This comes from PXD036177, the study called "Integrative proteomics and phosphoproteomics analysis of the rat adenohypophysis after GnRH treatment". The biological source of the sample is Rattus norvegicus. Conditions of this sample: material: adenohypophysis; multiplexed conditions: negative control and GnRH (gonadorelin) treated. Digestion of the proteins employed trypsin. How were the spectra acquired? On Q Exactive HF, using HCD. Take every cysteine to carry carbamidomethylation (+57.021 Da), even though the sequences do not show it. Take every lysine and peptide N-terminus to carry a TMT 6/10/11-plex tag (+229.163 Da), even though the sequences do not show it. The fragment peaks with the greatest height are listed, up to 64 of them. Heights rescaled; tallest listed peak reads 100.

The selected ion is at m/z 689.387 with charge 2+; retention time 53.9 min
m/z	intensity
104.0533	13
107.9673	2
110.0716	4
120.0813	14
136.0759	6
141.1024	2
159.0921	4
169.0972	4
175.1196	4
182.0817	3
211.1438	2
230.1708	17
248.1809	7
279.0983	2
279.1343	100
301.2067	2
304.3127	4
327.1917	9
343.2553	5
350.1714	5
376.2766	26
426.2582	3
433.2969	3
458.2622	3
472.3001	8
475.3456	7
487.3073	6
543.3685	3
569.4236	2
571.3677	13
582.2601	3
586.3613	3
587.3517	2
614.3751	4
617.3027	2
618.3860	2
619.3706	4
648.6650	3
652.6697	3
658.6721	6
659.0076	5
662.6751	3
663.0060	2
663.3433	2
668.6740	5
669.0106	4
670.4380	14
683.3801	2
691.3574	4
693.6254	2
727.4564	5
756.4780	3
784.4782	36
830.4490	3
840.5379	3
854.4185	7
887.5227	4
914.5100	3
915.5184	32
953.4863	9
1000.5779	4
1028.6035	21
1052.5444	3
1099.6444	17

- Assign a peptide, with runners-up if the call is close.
  IEVVNMLAPY - 99%

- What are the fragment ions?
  {"182.08": "y1 +Y", "279.13": "y2 +P", "350.17": "y3 +A", "343.26": "b1 +I", "472.30": "b2 +E", "571.37": "b3 +V", "670.44": "b4 +V", "784.48": "b5 +N", "915.52": "b6 +M", "1028.60": "b7 +L", "1099.64": "b8 +A", "543.37": "a3", "887.52": "a6", "141.10": "internal AP-28", "169.10": "internal AP", "104.05": "imm M", "136.08": "imm Y", "230.17": "tag ion"}

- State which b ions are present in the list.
  b1, b2, b3, b4, b5, b6, b7 and b8.

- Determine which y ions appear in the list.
  y1, y2 and y3.

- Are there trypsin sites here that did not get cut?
  None present.

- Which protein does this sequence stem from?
  Erlin-1 (Erlin1, B1WBY7), residues 156 to 165.